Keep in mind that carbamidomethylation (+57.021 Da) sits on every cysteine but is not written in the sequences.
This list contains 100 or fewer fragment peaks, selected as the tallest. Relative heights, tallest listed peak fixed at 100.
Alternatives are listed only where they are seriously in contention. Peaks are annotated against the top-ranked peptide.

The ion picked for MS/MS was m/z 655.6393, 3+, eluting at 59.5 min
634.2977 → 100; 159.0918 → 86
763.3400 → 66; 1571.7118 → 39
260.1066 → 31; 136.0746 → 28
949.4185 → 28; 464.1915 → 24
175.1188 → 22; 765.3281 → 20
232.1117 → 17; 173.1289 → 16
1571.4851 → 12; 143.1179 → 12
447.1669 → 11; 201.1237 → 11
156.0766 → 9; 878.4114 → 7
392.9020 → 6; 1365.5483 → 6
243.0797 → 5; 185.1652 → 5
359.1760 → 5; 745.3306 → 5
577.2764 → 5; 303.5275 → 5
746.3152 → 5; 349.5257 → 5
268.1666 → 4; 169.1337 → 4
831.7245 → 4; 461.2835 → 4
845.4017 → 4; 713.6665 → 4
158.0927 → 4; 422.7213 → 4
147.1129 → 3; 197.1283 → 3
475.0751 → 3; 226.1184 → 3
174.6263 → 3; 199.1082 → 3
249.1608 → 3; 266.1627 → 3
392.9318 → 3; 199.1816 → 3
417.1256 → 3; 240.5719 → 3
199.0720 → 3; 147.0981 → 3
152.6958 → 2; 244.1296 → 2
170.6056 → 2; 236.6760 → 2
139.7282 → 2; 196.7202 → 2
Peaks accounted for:
mz,ion
175.1188,y1 +R
464.1915,y3 +CE
577.2764,y4 +I
634.2977,y5 +G
763.3400,y6 +E
949.4185,y7 +W
1365.5483,y10 +DDW
260.1066,b2 +VC
359.1760,b3 +V
158.0927,y1-NH3
447.1669,y3-NH3
745.3306,y6-H2O
746.3152,y6-NH3
232.1117,a2
244.1296,internal KD
159.0918,Imm-W
Putative peptide: VCVIKDDWWEGICER 99%
Modified residues: only the fixed ones; Formula: C86H129N23O26S2; Theoretical neutral mass: 1963.8921 Da; Error: +2.0 ppm; Explained intensity: 61%; Bond coverage: 9 of 14; Measured neutral mass: 1963.896 Da; Order taken from the database: V1-C2, I4-K5, D6-W8, C13-E14

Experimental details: The origin of the sample is Schistosoma mansoni. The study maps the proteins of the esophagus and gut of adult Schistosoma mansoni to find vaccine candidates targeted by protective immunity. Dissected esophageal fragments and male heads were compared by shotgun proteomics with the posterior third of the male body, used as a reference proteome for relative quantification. Proteins were subjected to digestion with trypsin.